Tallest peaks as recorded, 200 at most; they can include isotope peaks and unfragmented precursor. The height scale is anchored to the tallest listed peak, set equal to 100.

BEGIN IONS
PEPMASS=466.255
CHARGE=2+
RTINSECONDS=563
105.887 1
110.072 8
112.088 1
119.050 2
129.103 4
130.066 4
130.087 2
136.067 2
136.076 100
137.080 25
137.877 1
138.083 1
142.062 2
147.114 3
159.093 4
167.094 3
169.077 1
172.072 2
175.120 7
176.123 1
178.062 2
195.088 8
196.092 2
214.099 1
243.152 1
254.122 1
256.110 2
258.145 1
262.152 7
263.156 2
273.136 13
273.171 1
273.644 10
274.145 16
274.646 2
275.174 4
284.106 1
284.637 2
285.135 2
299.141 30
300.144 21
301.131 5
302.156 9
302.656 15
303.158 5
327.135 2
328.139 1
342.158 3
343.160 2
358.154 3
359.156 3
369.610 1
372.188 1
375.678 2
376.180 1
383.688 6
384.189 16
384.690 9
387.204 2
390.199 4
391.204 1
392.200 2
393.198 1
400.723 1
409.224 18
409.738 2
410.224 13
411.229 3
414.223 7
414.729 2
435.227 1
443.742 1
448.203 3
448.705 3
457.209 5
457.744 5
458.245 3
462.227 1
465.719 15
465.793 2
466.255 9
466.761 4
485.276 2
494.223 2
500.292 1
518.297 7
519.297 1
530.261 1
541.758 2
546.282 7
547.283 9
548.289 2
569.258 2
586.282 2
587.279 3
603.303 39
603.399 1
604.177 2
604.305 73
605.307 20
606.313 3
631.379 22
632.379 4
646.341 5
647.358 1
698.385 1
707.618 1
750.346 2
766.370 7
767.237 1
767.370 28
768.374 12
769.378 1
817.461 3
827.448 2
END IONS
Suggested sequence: NWIKDGAK - firm, 99%
Mods: none
Chemical formula: C42H66N12O12
Calculated monoisotopic mass: 930.4923 Da
Explained intensity: 18%
Backbone bonds with an ion: 6 of 7
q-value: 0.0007
Protein match: Cytochrome b6 (DEACI_0719, A0A8S0X3G3)
Location: 441-448
Observed mass: 930.495 Da
Matched peaks:
- 129.103: y1-H2O
- 130.087: y1-NH3
- 147.114: y1
- 159.093: W immonium
- 258.145: y3-NH3
- 273.136: a2
- 275.174: y3
- 284.106: b2-NH3
- 301.131: b2
- 372.188: y4-H2O
- 384.189: b7-H2O²⁺
- 384.690: b7-H2O²⁺ M+1
- 390.199: y4
- 391.204: y4 M+1
- 393.198: b7²⁺
- 400.723: y7-NH3²⁺
- 414.223: b3
- 457.744: prec-NH3²⁺
- 458.245: prec-NH3²⁺ M+1
- 466.255: prec²⁺
- 466.761: prec²⁺ M+1
- 500.292: y5-H2O
- 518.297: y5
- 519.297: y5 M+1
- 631.379: y6
- 632.379: y6 M+1
- 817.461: y7
Probable second peptide in the scan: YYGHFSR, charge 2, m/z 465.22; its peaks: y1 175.120, y2 262.152, b2 327.135, y3 409.224, y4 546.282, y5 603.303, y6 766.370

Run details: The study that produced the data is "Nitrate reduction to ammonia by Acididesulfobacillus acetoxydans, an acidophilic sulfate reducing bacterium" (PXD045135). The biological material was derived from Acididesulfobacillus acetoxydans. Conditions of this sample: strain: DSM 29876; material: cells; medium: anoxic basal medium with glycerol and yeast extract; time: mid-exponential phase; treatment: nitrate as electron acceptor (20 mM nitrate). Proteins were proteolysed with trypsin. Fragmentation by HCD; spectra measured on Orbitrap Exploris 480.